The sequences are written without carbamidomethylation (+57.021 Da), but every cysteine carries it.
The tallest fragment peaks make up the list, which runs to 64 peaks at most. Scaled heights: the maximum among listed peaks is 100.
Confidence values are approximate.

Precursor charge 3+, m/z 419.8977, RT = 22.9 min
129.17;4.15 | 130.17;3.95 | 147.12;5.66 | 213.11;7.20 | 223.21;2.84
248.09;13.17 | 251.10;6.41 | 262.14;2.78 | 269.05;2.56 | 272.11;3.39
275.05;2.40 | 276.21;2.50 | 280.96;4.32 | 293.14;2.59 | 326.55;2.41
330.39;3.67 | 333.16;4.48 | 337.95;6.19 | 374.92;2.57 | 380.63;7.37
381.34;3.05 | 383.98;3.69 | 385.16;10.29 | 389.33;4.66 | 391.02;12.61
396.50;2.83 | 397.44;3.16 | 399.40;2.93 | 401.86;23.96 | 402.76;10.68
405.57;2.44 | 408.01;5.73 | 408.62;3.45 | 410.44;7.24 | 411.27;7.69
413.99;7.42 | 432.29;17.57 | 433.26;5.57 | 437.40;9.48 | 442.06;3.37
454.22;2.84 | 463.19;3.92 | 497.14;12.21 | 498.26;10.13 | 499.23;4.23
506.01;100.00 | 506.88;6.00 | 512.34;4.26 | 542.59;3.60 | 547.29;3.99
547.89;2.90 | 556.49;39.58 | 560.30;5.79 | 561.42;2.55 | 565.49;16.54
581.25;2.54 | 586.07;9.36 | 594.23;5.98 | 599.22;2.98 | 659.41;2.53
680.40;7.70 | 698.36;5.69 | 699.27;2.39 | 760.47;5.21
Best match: SCHITVKVADK
Probability correct: 0.99
Modified residues: only the fixed ones; Chemical formula: C53H92N16O17S; Explained intensity: 52%; Cleavages seen: 10 of 10; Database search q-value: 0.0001; Neutral mass: 1256.671 Da; Order taken from the database: none
Annotated peaks: 129.17: y1-H2O; 147.12: y1; 248.09: b2; 262.14: y2; 333.16: y3; 385.16: b3; 391.02: y10^3; 432.29: y4; 433.26: y4 isotope; 437.40: y8^2; 506.01: y9^2; 556.49: b10^2; 560.30: y5; 561.42: y5 isotope; 586.07: y10^2; 599.22: b5; 659.41: y6; 698.36: b6; 699.27: b6 isotope; 760.47: y7

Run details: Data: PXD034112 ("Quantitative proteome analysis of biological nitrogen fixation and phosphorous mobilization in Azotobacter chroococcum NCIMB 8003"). Label-free quantitative proteomics of the free-living diazotroph Azotobacter chroococcum grown under nitrogen-fixing (diazotrophic) and/or phosphorus-mobilizing conditions. Cells were sampled at matched growth and consumption rates to compare proteome changes between conditions. The dataset was later reanalysed to test how statistical methods affect functional enrichment. Experimental condition: organism: Azotobacter chroococcum; strain: NCIMB 8003; material: cells. The protease used was trypsin. Mass spectrometer Orbitrap Fusion, fragmentation CID. Low-resolution MS/MS; allow 0.5 m/z on fragment masses.